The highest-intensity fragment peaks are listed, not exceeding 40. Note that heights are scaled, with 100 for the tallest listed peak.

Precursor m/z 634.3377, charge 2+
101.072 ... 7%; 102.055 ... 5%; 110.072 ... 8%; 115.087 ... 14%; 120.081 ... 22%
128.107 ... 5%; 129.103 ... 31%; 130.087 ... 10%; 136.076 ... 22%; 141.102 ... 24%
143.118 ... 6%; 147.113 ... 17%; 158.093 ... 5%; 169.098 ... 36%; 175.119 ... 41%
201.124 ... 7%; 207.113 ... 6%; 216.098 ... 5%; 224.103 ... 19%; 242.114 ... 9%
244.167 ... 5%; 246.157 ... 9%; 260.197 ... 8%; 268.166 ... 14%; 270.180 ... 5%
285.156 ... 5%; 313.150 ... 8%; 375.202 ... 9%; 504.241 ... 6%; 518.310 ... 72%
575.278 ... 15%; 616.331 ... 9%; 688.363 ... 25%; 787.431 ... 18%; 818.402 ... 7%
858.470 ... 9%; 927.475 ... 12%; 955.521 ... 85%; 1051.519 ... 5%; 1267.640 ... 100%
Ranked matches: {"GSPAPAVLAEEAR": 0.99}
Modified residues: none
Elemental formula: C54H90N16O19
Calculated monoisotopic mass: 1266.6568 Da
Intensity explained: 39%
Cleavages seen: 10 of 12
Precursor neutral mass: 1266.661 Da
Ions assigned: 955.52 -> y9 | 175.12 -> y1 | 688.36 -> y6 | 224.10 -> b3-H2O | 787.43 -> y7 | 575.28 -> y5 | 268.17 -> internal PAV | 242.11 -> b3 | 246.16 -> y2 | 375.20 -> y3 | 858.47 -> y8 | 313.15 -> b4 | 504.24 -> y4 | 102.06 -> Imm-E | 158.09 -> y1-NH3 | 285.16 -> a4

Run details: Sample species: Homo sapiens. Protease used: trypsin. Instrument used: Q Exactive. Multiply charged fragments may be listed at their singly charged m/z, since the data were charge-deconvoluted.